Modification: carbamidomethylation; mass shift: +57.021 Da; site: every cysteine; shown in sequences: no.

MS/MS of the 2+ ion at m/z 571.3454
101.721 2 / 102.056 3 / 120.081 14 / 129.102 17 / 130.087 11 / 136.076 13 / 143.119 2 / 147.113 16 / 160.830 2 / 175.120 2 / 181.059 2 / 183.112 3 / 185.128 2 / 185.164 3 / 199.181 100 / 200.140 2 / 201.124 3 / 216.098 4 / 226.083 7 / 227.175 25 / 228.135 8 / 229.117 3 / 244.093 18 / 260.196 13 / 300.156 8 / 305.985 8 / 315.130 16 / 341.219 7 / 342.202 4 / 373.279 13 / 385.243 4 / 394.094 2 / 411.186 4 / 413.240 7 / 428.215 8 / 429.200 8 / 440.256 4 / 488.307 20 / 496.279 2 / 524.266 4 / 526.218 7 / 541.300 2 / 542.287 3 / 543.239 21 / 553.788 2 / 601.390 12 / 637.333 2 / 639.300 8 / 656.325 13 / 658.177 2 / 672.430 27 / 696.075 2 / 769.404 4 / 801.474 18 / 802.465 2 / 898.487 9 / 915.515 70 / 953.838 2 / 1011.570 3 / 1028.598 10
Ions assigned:
mz,ion
102.056,Imm-E
129.102,y1-H2O
130.087,y1-NH3
147.113,y1
185.128,internal AI
199.181,a2
200.140,internal LN-CO
201.124,internal ID-CO
216.098,internal NE-CO
226.083,internal NE-H2O
227.175,b2
228.135,internal LN
229.117,internal ID
244.093,internal NE
260.196,y2
300.156,internal AID
315.130,internal NEA
341.219,b3
342.202,internal IDI
373.279,y3
413.240,internal AIDI
428.215,internal LNEA
429.200,internal EAID
488.307,y4
524.266,b5-NH3
541.300,b5
601.390,y5
672.430,y6
769.404,b7
801.474,y7
898.487,y8-NH3
915.515,y8
1011.570,y9-NH3
1028.598,y9
First choice: LLNEAIDIIK - confident, 99%
Precursor mass error: +0.7 ppm
Cleavages seen: 9 of 9
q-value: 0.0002
From protein: Acetolactate synthase (ilvB, Q186C0)
Protein positions: 202-211
Organism: Clostridioides difficile
Measured neutral mass: 1140.676 Da
Residues the ladder does not order: none

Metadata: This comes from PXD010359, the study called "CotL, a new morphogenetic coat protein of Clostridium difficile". The origin of the sample is Clostridioides difficile 630. Sample details: strain: 630; material: spores; extract: total spore proteins, urea 8 M. Protease for the digest: trypsin. Instrument and fragmentation method: Q Exactive HF, HCD.